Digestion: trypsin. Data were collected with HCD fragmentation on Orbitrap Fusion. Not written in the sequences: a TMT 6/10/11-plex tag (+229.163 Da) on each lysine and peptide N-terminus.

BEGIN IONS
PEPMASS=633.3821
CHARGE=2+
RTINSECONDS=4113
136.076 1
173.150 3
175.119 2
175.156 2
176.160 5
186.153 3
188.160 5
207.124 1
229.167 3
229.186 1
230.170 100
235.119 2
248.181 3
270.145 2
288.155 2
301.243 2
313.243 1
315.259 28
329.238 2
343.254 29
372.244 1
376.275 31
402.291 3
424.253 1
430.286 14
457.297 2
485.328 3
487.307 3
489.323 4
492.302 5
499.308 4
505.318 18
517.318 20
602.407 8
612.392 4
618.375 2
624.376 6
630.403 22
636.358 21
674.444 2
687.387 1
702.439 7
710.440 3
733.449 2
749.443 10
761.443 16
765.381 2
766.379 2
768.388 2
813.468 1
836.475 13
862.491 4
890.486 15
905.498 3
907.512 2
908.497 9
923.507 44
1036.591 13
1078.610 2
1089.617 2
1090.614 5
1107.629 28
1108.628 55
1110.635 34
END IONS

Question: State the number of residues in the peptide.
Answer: The peptide is 7 residues long.

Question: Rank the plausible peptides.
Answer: ISSLMEK (firm, 99%)

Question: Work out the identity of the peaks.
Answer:
230.170	cleaved tag
270.145	int. SSL-H2O
288.155	int. SSL
315.259	a1
343.254	b1
376.275	y1
402.291	a2
430.286	b2
487.307	y2-H2O
489.323	a3
499.308	b3-H2O
505.318	y2
517.318	b3
602.407	a4
612.392	b4-H2O
624.376	p-H2O²⁺
630.403	b4
636.358	y3
733.449	a5
749.443	y4
761.443	b5
836.475	y5
862.491	a6
890.486	b6
905.498	y6-H2O
923.507	y6